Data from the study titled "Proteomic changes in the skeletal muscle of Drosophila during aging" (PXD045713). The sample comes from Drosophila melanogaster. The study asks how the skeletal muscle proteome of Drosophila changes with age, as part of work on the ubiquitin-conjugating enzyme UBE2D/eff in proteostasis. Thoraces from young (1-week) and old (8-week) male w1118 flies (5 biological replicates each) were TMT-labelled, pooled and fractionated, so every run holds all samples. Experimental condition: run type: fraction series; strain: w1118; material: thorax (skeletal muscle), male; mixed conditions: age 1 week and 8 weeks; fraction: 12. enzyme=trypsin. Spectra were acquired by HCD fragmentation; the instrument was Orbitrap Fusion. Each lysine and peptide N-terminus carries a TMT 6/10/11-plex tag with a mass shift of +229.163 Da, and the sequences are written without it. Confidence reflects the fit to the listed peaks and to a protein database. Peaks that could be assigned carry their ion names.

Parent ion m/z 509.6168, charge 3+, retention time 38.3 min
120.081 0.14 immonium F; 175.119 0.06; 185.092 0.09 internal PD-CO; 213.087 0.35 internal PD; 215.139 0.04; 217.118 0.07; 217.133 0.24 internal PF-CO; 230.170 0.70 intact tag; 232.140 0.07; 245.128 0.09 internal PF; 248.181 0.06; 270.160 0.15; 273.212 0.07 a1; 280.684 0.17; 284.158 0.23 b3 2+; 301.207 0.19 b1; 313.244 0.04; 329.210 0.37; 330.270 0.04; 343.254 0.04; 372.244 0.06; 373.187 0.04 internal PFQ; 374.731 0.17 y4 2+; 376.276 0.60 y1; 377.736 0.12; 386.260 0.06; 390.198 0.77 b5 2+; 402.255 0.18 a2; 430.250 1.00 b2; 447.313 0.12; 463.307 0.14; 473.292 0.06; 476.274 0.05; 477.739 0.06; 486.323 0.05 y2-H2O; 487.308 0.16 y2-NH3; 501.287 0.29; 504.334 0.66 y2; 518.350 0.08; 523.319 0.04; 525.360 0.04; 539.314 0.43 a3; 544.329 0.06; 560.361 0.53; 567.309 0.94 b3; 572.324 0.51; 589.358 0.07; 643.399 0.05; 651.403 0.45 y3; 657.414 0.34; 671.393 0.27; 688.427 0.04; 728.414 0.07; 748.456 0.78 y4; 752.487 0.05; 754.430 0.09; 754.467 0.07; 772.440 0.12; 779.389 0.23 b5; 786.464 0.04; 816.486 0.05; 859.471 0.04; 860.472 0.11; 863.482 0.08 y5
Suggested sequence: AEHPDPFQK
Confidence: near certain, 99%
Molecular formula: C64[13C]8H109N15[15N]2O19 | Matched intensity: 65% | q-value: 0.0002 | Protein match: Sponge, isoform E (spg, Q9VAS8) | Protein's organism: Drosophila melanogaster